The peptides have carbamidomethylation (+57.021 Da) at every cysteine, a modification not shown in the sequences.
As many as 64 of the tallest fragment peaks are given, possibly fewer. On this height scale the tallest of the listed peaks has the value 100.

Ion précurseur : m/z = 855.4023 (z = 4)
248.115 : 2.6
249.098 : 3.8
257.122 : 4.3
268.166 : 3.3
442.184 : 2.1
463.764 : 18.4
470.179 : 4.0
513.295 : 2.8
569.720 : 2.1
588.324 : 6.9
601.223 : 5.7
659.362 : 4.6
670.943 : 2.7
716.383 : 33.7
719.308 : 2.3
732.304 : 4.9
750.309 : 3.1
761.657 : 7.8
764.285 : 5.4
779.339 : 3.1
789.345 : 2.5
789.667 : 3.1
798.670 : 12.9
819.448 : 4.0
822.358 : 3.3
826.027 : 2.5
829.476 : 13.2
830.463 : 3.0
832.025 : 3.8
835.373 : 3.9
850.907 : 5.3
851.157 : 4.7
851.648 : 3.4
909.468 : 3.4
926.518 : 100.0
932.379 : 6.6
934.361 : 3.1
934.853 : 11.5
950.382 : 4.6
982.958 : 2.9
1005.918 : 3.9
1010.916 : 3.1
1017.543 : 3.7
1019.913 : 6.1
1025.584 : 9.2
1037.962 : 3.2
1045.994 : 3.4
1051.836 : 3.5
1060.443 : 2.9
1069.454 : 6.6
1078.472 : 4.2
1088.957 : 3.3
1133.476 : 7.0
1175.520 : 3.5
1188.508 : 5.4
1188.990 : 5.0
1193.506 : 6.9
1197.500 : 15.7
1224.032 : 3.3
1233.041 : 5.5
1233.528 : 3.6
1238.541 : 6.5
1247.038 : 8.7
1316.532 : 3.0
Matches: no peptide assigned
Precursor neutral mass: 3417.580 Da

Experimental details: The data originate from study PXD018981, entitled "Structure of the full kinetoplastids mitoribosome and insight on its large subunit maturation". Species listed for the study: Leishmania tarentolae and Trypanosoma cruzi cruzi. Source instrument: Q Exactive.